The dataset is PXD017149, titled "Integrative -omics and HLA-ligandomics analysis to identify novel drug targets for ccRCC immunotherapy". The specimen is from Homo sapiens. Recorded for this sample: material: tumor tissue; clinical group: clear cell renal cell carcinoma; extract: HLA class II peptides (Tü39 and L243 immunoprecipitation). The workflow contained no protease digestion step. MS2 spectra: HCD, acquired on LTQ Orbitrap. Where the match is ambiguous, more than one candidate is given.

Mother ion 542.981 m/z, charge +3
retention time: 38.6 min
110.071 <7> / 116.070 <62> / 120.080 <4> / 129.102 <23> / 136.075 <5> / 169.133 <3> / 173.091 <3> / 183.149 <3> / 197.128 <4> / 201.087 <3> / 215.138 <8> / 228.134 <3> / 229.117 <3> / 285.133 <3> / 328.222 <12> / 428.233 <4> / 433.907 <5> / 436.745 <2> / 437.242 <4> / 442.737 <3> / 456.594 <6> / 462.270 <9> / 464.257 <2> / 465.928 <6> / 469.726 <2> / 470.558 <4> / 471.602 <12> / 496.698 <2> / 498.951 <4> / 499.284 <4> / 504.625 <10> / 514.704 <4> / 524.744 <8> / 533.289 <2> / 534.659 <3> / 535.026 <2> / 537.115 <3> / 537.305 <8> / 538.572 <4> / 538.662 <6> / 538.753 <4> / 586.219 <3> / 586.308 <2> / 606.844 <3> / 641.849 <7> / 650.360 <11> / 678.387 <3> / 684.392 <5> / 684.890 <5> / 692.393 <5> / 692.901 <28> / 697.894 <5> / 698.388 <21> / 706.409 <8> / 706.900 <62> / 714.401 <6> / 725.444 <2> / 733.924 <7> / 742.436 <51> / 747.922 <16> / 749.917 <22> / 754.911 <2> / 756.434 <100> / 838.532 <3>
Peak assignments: 116.070 (y1 +P), 215.138 (y2 +V), 328.222 (y3 +I), 756.434 (y7), 714.401 (y13^2), 749.917 (y14^2 +A), 606.844 (b11^2), 650.360 (b12^2 +S), 706.900 (b13^2 +I), 197.128 (y2-H2O), 641.849 (b12-NH3^2), 697.894 (b13-H2O^2), 698.388 (b13-NH3^2), 747.922 (b14-NH3^2), 537.305 (precursor-NH3^3), 173.091 (internal EA-CO), 201.087 (internal EA)
Best match: KAVRVSTEANRSIVP
Conf.: 0.99
Chemical formula: C69H123N23O22 | Monoisotopic mass: 1625.9213 Da | From protein: Protein XRP2 (RP2, O75695) | Residues: 208-222 | Species: Homo sapiens | Precursor neutral mass: 1625.921 Da